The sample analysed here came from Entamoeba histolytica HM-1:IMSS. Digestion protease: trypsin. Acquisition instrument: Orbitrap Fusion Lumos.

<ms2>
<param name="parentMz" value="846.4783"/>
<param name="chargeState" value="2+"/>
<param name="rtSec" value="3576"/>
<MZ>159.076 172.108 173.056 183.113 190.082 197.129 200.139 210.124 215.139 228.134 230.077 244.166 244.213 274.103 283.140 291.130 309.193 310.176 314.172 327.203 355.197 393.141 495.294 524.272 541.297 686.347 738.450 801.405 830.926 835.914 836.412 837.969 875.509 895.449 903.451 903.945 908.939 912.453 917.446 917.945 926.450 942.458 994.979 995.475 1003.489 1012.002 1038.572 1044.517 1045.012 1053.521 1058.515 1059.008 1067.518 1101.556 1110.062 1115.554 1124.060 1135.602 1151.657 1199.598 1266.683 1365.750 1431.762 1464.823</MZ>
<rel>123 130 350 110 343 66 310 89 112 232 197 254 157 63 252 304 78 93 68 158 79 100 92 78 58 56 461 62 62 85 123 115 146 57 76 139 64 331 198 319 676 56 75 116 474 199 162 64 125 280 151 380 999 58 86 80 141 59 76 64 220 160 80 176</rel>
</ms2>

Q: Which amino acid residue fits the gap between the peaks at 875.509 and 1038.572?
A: The step is 163.063; tyrosine (Y) has residue mass 163.063 and matches it.

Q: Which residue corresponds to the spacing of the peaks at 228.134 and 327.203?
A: A difference of 99.069 is observed; it matches valine (V), residue mass 99.068.

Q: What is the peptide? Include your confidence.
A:
  QVVVDIYHPGIVQPK: 0.99

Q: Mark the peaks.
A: 244.166 = y2, 738.450 = y7, 875.509 = y8, 1038.572 = y9, 1151.657 = y10, 1266.683 = y11, 1365.750 = y12, 1464.823 = y13, 228.134 = b2, 327.203 = b3, 541.297 = b5, 355.197 = y3-NH3, 210.124 = b2-H2O, 309.193 = b3-H2O, 310.176 = b3-NH3, 524.272 = b5-NH3, 1431.762 = b13-NH3, 200.139 = a2, 837.969 = precursor-NH3++, 314.172 = internal-VVD, 495.294 = internal-PGIVQ

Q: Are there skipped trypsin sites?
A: Count: 0.